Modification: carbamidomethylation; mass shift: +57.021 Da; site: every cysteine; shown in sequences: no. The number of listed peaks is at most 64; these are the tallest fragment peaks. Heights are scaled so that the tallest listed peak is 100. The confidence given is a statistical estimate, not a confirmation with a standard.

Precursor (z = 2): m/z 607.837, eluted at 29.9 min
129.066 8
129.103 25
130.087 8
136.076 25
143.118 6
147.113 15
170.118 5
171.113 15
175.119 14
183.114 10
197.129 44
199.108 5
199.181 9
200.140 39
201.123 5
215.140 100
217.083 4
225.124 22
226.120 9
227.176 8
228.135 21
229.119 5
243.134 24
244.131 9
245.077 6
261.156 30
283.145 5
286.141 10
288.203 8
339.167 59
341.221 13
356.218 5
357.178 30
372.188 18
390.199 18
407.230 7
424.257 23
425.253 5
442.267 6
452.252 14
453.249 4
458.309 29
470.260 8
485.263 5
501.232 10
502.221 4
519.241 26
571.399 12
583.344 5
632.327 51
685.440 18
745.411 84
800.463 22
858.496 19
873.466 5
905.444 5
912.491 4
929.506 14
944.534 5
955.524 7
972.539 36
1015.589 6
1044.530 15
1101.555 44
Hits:
- EINILLEENK (99%)
Mods: none
Matched intensity: 63%
Bonds covered: 8 of 9
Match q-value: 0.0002
Neutral mass: 1213.659 Da
Stretches of unproven order: E1-I2
Fragment assignments:
129.103  y1-H2O
130.087  y1-NH3
147.113  y1
199.181  int IL-CO
200.140  int IN-CO
215.140  a2
225.124  b2-H2O
227.176  int IL
228.135  int IN
243.134  b2
244.131  y2-NH3
261.156  y2
339.167  b3-H2O
341.221  int INI
356.218  int LLE
357.178  b3
372.188  y3-H2O
390.199  y3
442.267  a4
452.252  b4-H2O
470.260  b4
485.263  int LLEE
501.232  y4-H2O
519.241  y4
583.344  b5
632.327  y5
745.411  y6
858.496  y7
972.539  y8
Likely also present: LGDEDNLGLLR (2+), giving b2 171.113, y1 175.119, b3 286.141, y2 288.203, y4 458.309, y6 685.440, y7 800.463, y8 929.506, y9 1044.530, y10 1101.555

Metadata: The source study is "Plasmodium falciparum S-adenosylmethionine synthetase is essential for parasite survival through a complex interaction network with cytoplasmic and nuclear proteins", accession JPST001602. Conditions of this sample: organism: Plasmodium falciparum; strain: NF54; extract: streptavidin pull-down of biotinylated proteins; method: nanoLC-MS/MS Orbitrap Exploris 480 DDA positive mode. Digestion protease: trypsin. Note that fragmentation was by HCD.